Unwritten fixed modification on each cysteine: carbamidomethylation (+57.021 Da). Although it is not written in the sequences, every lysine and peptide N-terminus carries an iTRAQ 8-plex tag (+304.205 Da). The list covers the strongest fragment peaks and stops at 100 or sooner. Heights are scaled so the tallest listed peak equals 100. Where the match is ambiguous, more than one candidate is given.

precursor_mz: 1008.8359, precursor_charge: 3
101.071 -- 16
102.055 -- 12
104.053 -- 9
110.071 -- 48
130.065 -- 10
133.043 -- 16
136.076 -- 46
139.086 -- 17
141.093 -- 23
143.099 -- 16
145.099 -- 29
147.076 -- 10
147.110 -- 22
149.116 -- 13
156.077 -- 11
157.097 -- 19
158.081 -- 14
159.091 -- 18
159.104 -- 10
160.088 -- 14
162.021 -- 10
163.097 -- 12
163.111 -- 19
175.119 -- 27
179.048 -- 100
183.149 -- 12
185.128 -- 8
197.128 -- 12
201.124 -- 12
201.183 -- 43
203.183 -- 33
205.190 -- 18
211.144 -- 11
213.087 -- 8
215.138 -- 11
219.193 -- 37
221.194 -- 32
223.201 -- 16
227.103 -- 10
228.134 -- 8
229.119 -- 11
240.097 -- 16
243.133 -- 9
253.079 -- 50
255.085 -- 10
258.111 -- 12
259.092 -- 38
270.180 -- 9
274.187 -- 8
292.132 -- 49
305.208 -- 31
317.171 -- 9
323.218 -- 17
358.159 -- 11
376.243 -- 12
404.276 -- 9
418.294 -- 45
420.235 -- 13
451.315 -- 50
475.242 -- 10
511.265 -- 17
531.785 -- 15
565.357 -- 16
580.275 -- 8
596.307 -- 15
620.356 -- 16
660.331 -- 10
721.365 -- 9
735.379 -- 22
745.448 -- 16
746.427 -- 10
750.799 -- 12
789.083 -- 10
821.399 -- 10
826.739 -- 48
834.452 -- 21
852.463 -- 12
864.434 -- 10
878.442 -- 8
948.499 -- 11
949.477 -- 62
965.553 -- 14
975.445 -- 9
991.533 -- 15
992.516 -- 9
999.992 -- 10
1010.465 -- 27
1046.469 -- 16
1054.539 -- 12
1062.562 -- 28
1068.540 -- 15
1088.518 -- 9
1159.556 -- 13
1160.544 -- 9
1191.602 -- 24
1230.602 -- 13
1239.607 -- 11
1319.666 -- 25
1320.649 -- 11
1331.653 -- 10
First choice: LSDDVDLEQIAAETHGHVGADLAALC (99%)
PTMs: only the fixed ones
Share of listed intensity explained: 30%
Bond coverage: 14 of 25
Explained peaks: 179.048 y1; 292.132 y2; 418.294 b1; 620.356 b3; 735.379 b4; 834.452 b5; 949.477 b6; 1062.562 b7; 1191.602 b8; 1319.666 b9; 999.992 b16²⁺; 1068.540 b17²⁺; 1239.607 b21²⁺; 1331.653 b23²⁺; 1230.602 b21-H2O²⁺; 228.134 int. VGA; 358.159 int. DLE; 101.071 immonium Q; 102.055 immonium E; 110.071 immonium H; 133.043 immonium C(cam)

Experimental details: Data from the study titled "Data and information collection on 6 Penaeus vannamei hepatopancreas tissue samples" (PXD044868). The sample under study is from Penaeus vannamei. Proteolytic enzyme: trypsin. Spectra from Q Exactive HF.